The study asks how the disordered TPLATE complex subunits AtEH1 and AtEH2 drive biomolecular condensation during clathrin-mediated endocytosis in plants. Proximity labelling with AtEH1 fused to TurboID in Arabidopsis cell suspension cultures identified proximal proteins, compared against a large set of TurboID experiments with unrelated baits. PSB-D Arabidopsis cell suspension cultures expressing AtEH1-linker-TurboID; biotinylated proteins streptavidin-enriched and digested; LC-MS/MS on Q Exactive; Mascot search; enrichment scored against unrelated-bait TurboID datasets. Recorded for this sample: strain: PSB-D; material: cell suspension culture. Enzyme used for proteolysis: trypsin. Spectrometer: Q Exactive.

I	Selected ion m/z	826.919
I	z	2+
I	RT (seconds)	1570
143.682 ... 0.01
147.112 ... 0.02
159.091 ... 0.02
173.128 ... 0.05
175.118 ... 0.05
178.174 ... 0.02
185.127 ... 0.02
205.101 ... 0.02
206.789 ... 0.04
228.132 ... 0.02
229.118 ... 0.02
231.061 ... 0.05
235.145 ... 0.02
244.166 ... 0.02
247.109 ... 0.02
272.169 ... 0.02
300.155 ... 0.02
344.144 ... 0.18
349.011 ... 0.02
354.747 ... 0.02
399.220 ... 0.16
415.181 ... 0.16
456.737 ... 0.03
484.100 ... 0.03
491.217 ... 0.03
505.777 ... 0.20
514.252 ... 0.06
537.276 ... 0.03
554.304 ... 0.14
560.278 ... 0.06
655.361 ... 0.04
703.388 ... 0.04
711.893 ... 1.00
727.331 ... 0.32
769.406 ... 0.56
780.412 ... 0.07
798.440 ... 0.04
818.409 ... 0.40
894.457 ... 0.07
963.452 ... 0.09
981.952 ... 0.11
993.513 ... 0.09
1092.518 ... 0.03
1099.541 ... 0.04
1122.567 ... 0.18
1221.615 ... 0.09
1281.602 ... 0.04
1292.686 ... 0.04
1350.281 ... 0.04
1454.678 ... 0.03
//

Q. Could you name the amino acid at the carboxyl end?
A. Arginine (R).

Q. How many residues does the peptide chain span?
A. Peptide length = 16 residues.

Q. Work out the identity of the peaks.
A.
y1 +R: 175.118
y2 +P: 272.169
y6: 554.304
y8^2+ +SR: 399.220
y10^2+ +VN: 505.777
y14^2+: 711.893
y15^2+ +D: 769.406
b2 +DD: 231.061
b3 +L: 344.144
b4 +A: 415.181
b5 +V: 514.252
b10: 1099.541
y6-17: 537.276
y8-17: 780.412
y9-17: 894.457
y10-17: 993.513
y11-17: 1122.567
precursor-17^2+: 818.409
LA internal: 185.127
DL internal: 229.118
DLA internal: 300.155

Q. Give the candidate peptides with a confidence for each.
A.
#1 DDLAVEVNSRPGAGPR	0.99

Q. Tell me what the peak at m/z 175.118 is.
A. That peak, m/z 175.118, is y1: the last residue (R), charge 1+.

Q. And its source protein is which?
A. Protein IQ-DOMAIN 5 (IQD5, F4J061), residues 336 to 351; number of other genes with the same peptide: 1.

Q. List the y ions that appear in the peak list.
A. y1, y2, y6, y8, y10, y14 and y15.

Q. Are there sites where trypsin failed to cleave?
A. None present.